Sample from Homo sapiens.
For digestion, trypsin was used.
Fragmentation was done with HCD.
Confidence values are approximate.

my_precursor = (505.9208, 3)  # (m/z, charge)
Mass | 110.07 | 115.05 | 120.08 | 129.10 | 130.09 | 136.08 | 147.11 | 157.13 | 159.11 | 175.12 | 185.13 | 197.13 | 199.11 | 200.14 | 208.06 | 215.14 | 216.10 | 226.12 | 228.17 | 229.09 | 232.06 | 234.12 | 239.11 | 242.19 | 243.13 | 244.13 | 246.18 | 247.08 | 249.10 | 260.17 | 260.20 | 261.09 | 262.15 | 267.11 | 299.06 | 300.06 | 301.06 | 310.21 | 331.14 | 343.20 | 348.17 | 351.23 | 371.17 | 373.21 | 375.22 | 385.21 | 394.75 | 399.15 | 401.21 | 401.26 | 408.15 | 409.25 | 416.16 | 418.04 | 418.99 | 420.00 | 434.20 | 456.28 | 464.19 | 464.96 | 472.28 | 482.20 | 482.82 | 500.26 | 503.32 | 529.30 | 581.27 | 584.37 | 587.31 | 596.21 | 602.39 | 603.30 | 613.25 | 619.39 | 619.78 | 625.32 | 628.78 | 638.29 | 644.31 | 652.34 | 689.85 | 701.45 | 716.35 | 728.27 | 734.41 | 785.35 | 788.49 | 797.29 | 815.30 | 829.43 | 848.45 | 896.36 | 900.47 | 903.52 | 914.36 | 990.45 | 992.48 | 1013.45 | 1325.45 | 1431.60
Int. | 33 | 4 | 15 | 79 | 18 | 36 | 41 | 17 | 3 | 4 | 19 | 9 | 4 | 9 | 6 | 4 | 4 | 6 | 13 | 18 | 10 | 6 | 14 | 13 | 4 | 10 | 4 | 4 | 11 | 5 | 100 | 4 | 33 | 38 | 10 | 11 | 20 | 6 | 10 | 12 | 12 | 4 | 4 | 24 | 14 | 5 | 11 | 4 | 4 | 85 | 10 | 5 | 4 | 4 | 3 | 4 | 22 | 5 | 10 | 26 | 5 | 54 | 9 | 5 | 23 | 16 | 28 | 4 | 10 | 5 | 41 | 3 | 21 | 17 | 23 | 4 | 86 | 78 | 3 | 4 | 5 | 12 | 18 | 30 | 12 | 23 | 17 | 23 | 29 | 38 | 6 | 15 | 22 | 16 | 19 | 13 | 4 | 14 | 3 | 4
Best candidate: HESQMDSVVKDLK [firm, 99%]
PTMs: none
Formula: C63H106N18O23S
Error: +0.4 ppm
Share of listed intensity explained: 53%
Bonds covered: 11 of 12
Protein: Receptor expression-enhancing protein 5 (REEP5, Q00765)
Protein positions: 148-160
Protein's organism: Homo sapiens
Observed mass: 1514.741 Da
Peaks accounted for: {"110.07": "immonium H", "129.10": "y1-H2O", "130.09": "y1-NH3", "147.11": "y1", "216.10": "internal SQ", "228.17": "internal VK", "239.11": "a2", "242.19": "y2-H2O", "244.13": "internal KD", "247.08": "internal MD", "249.10": "b2-H2O", "260.20": "y2", "267.11": "b2", "343.20": "internal VKD", "351.23": "y6²⁺", "375.22": "y3", "394.75": "y7²⁺", "399.15": "b7-H2O²⁺", "401.21": "internal DSVV", "408.15": "b7²⁺", "456.28": "internal VKDL", "464.19": "b4-H2O", "482.20": "b4", "503.32": "y4", "584.37": "y5-H2O", "596.21": "b5-NH3", "602.39": "y5", "613.25": "b5", "619.78": "b11-H2O²⁺", "625.32": "y11²⁺", "628.78": "b11²⁺", "689.85": "y12²⁺", "701.45": "y6", "728.27": "b6", "788.49": "y7", "797.29": "b7-H2O", "815.30": "b7", "896.36": "b8-H2O", "903.52": "y8", "914.36": "b8", "1013.45": "b9"}